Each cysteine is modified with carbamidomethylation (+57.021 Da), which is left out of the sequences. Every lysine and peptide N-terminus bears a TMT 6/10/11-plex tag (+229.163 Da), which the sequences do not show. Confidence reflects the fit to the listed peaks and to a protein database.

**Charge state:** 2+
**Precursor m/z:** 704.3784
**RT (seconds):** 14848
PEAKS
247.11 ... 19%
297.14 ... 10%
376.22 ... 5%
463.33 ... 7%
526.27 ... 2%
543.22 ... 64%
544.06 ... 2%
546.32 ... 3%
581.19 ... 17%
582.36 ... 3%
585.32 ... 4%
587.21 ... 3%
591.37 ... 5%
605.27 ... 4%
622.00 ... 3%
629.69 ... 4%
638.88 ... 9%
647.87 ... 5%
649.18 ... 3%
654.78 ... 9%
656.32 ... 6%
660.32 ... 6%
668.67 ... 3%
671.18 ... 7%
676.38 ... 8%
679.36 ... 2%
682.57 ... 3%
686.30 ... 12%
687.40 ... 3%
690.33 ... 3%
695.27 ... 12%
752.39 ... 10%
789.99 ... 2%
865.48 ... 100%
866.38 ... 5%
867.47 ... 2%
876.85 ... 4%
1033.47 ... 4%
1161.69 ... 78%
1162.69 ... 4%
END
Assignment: DFFLLPAQPM, probability 0.99
Modifications: only the fixed ones
Molecular formula: C65[13C]4H103N12[15N]O16S
Calculated monoisotopic mass: 1406.7471 Da
Error: -3.4 ppm
Explained intensity: 67%
Bond coverage: 4 of 9
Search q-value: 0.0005
Protein: Kynurenine 3-monooxygenase (Kmo, O88867)
Residues the ladder does not order: D1-L4, P6-A7, P9-M10
Ion assignments: 247.11 (y2); 526.27 (y5-NH3); 543.22 (y5); 544.06 (y5+i); 656.32 (y6); 695.27 (precursor-H2O²⁺); 752.39 (b4); 865.48 (b5); 866.38 (b5+i); 1033.47 (b7); 1161.69 (b8); 1162.69 (b8+i)

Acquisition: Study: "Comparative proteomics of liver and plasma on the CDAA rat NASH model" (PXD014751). This sample is of Rattus norvegicus origin. Sample details: strain: Han Wistar (RjHan:WI); time: 12 weeks on diet; diet: CDAA and CSAA animals mixed in one TMT plex. The protease here was trypsin. Spectra were acquired by CID fragmentation; the instrument was Orbitrap Fusion Lumos. Fragments were measured at unit resolution, so match them within 0.5 m/z.